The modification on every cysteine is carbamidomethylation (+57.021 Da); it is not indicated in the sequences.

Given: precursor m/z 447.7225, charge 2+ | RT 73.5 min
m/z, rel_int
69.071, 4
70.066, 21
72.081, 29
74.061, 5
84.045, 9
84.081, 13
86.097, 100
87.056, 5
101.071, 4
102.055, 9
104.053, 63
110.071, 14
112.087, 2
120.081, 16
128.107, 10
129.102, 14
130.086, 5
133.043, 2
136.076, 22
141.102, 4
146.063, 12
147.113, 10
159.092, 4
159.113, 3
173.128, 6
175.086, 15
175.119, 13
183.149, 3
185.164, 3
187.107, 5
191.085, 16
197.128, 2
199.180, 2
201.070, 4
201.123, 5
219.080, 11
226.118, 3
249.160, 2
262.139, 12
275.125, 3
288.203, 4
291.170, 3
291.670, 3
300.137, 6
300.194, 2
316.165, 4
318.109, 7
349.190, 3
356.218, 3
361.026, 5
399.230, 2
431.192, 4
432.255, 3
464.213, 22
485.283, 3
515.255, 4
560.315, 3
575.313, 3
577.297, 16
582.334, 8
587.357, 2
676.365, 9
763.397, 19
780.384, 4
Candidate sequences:
  MSVIW(+15.99)DK, 0.90
Modified residues: oxidation on W5; Error: -1.4 ppm; Cleavages seen: 6 of 6; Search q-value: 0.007; Precursor neutral mass: 893.430 Da; Order taken from the database: none
Fragment ions:
72.081 → immonium V
84.081 → immonium K-NH3
86.097 → immonium L/I
104.053 → immonium M
129.102 → y1-H2O
130.086 → y1-NH3
147.113 → y1
159.092 → immonium W
159.113 → SV-CO internal
187.107 → SV internal
191.085 → a2
201.070 → b2-H2O
219.080 → b2
262.139 → y2
300.137 → b3-H2O
300.194 → SVI internal
316.165 → IW(+15.99) internal
318.109 → W(+15.99)D internal
431.192 → IW(+15.99)D internal
464.213 → y3
577.297 → y4
676.365 → y5
763.397 → y6

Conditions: Sample from Mus musculus. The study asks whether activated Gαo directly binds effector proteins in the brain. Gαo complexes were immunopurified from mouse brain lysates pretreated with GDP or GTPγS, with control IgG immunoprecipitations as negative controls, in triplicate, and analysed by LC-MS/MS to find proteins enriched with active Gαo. Sample conditions: material: whole brain lysate immunoprecipitate; treatment: anti-Gαo IP, GTPγS; dose: 100 µM nucleotide; extract: gel plug in-gel tryptic digest. Cleaved with trypsin. Source instrument: Q Exactive Plus.